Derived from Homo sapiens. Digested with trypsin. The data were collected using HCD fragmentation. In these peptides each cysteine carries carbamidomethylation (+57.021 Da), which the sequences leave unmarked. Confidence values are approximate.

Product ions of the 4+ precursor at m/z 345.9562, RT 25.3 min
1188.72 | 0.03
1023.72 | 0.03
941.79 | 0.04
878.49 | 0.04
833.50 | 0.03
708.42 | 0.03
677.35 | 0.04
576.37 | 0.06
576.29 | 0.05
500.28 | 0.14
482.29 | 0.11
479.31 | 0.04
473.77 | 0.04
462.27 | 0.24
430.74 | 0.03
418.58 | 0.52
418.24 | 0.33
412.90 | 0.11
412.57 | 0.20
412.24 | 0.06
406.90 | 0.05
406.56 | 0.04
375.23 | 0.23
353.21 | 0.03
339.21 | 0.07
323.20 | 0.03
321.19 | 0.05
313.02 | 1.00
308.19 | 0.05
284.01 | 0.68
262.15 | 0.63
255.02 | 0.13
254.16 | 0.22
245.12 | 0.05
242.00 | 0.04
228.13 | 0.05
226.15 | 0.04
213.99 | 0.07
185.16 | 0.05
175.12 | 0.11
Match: KPRPPKTNSLSR (0.99)
Modifications: none | Elemental formula: C59H105N21O17 | Matched intensity: 34% | Bonds covered: 10 of 11 | Precursor neutral mass: 1379.796 Da | Residues the ladder does not order: T7-N8
Explained peaks:
- 175.12: y1
- 226.15: b2
- 245.12: y2-17
- 262.15: y2
- 323.20: internal PPK
- 375.23: y3
- 418.24: y11^3+
- 462.27: y4
- 479.31: b4
- 500.28: y9^2+
- 576.37: b5
- 677.35: y6